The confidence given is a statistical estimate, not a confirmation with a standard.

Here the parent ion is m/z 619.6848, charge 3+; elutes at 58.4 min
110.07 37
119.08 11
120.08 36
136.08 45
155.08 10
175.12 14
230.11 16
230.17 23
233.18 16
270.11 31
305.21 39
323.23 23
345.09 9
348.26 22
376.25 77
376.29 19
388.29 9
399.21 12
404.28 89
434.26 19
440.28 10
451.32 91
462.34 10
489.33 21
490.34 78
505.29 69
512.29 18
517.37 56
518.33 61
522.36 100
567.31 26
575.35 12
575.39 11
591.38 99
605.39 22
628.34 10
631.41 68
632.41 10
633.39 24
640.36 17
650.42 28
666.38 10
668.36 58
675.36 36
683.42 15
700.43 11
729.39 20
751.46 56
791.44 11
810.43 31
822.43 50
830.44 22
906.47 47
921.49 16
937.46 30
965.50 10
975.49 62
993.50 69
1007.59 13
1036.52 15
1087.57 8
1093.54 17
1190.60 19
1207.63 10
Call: [+304.2071]-VLNC[+57.0215]DSITQAK[+304.2071], probability 99%
PTMs: a TMTpro tag on the N-terminus, carbamidomethylation on C4 and a TMTpro tag on K11; Molecular formula: C67[13C]14H139N17[15N]4O25S; Calculated monoisotopic mass: 1856.0323 Da; Error: +0.2 ppm; Backbone bonds with an ion: 10 of 10; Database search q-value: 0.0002; Species: Rattus norvegicus; Order taken from the database: none
Fragment annotation: 305.21 is intact tag, 376.29 is a1, 404.28 is b1, 451.32 is y1, 517.37 is b2, 522.36 is y2, 631.41 is b3, 632.41 is y3-H2O, 633.39 is y3-NH3, 650.42 is y3, 751.46 is y4, 791.44 is b4, 906.47 is b5, 965.50 is a6, 975.49 is b6-H2O, 993.50 is b6, 1190.60 is b8-NH3, 1207.63 is b8

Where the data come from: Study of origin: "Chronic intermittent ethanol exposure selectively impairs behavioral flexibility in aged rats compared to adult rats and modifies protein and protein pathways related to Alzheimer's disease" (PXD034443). Sample source (organism): Rattus norvegicus. Sample conditions: material: hippocampus; time: aged (70 weeks old at start); tmt mix: ethanol gavage and water gavage rats; fraction: 7. The digesting enzyme was trypsin. Acquisition was done on Q Exactive HF.